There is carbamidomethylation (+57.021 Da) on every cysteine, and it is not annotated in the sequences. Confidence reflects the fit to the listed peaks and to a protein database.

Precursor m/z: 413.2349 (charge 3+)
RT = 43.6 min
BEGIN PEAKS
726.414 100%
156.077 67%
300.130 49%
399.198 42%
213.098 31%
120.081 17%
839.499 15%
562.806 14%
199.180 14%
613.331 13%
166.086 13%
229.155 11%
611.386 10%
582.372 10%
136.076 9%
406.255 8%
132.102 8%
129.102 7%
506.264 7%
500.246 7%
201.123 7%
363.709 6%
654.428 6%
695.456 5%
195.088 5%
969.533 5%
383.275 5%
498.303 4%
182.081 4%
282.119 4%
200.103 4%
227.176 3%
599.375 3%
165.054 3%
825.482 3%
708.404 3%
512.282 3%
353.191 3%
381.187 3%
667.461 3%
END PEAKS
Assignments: 156.077: y1 +H; 213.098: y2 +G; 300.130: y3 +S; 399.198: y4 +V; 200.103: y4(2+); 512.282: y5 +I; 506.264: y9(2+); 562.806: y10(2+) +L; 227.176: b2 +LL; 383.275: b3 +R; 611.386: b5 +ID; 726.414: b6 +D; 363.709: b6(2+); 839.499: b7 +I; 195.088: y2-H2O; 282.119: y3-H2O; 381.187: y4-H2O; 708.404: b6-H2O; 199.180: a2; 498.303: internal LRID; 500.246: internal RIDD
Best hit: LLRIDDIVSGH
How sure: 0.99
Modifications: none
Explained intensity: 74%
Bond coverage: 9 of 10
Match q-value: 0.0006
Source protein: T-complex protein 1 subunit gamma (CCT3, P49368)
Organism: Homo sapiens
Precursor neutral mass: 1236.683 Da

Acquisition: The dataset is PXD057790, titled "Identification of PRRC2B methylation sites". Source organism: Homo sapiens. Conditions of this sample: strain: HEK 293T; extract: chymotrypsin digest. Protease: chymotrypsin. How were the spectra acquired? On Q Exactive, using HCD.